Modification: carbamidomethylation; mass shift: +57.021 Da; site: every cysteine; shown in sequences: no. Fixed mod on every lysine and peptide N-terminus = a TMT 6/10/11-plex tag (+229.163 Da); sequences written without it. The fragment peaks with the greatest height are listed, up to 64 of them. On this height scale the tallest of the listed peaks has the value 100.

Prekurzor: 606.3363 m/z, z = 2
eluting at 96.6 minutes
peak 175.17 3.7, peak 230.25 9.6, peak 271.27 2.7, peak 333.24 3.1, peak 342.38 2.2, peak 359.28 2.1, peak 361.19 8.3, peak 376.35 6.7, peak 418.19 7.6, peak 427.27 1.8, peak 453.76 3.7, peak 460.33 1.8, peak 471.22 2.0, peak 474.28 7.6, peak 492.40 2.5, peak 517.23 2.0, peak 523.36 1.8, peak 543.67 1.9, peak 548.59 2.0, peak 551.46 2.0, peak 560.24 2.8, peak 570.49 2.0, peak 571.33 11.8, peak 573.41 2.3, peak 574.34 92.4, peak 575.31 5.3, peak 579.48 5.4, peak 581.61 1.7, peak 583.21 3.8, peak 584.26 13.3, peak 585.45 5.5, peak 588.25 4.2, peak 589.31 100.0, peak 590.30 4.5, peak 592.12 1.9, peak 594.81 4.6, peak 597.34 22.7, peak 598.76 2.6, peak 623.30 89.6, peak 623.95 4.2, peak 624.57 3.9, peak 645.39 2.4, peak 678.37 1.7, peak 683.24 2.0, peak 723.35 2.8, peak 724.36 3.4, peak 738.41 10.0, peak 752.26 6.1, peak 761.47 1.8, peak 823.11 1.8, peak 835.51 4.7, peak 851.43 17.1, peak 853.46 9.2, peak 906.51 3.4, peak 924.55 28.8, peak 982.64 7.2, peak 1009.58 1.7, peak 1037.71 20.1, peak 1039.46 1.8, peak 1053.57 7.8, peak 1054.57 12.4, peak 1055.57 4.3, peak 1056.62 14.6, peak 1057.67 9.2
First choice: MLDYTAIR (confidence 99%)
Modified residues: only the fixed ones; Calculated mass: 1210.6583 Da; Matched intensity: 57%; Cleavages seen: 7 of 7; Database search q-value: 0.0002; From protein: Rho GTPase-activating protein 17 (PAPYR_1046, A0ABQ8UU91); Protein positions: 603-610; Species: Paratrimastix pyriformis; Order taken from the database: none
Interpreted peaks: 175.17 = y1; 271.27 = y2-NH3; 333.24 = a1; 359.28 = y3; 361.19 = b1; 474.28 = b2; 571.33 = b3-H2O; 589.31 = b3; 590.30 = b3 M+1; 597.34 = p-H2O(2+); 623.30 = y5; 724.36 = a4; 738.41 = y6; 752.26 = b4; 835.51 = b5-H2O; 851.43 = y7; 853.46 = b5; 906.51 = b6-H2O; 924.55 = b6; 1037.71 = b7

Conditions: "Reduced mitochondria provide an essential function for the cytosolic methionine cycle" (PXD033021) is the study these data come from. Source species: Paratrimastix pyriformis. Experimental condition: material: cells; tmt channels: differential centrifugation subcellular fractions (LOPIT). Protease for the digest: trypsin. Which instrument and fragmentation? Orbitrap Fusion and CID. Fragments were measured at unit resolution, so match them within 0.5 m/z.